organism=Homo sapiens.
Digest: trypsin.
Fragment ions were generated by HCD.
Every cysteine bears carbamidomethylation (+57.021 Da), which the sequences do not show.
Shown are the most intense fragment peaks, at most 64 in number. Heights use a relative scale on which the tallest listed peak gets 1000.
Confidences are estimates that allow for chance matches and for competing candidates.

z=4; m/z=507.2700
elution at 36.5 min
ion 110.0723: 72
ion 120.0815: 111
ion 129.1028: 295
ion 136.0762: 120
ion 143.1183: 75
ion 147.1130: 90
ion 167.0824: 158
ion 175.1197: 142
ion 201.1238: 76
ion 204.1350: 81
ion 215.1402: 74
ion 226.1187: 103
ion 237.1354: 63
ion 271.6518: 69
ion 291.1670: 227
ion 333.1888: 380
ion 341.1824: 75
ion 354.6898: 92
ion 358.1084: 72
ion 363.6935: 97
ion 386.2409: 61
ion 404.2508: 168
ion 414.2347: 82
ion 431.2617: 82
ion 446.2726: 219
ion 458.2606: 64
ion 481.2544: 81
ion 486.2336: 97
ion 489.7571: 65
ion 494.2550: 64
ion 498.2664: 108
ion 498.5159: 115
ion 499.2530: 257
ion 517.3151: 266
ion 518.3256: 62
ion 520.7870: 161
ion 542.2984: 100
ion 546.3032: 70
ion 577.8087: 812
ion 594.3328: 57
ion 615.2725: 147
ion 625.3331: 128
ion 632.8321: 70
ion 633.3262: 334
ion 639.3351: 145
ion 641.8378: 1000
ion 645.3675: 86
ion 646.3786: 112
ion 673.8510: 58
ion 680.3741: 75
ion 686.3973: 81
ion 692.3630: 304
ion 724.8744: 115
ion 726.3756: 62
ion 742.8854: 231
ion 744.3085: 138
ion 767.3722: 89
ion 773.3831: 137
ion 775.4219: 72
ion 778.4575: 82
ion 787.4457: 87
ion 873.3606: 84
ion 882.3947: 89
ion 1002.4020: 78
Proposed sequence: DKGLQTTQNGRFYAISAR
Confidence in the match: 99%
Elemental formula: C87H140N28O28
Calculated mass: 2025.0392 Da
Error: +5.8 ppm
Explained intensity: 55%
Protein match: Calreticulin-3 (CALR3, Q96L12)
Location: 63-80
Organism: Homo sapiens
Assignments: 175.1197 -> y1; 333.1888 -> y3; 446.2726 -> y4; 517.3151 -> y5; 680.3741 -> y6; 520.7870 -> y9^2; 577.8087 -> y10^2; 641.8378 -> y11^2; 692.3630 -> y12^2; 742.8854 -> y13^2; 414.2347 -> b4; 542.2984 -> b5; 271.6518 -> b5^2; 673.8510 -> b12^2; 632.8321 -> y11-H2O^2; 633.3262 -> y11-NH3^2; 226.1187 -> b2-H2O; 625.3331 -> b6-H2O; 726.3756 -> b7-H2O; 363.6935 -> b7-H2O^2; 386.2409 -> a4; 201.1238 -> int. IS; 120.0815 -> imm F; 136.0762 -> imm Y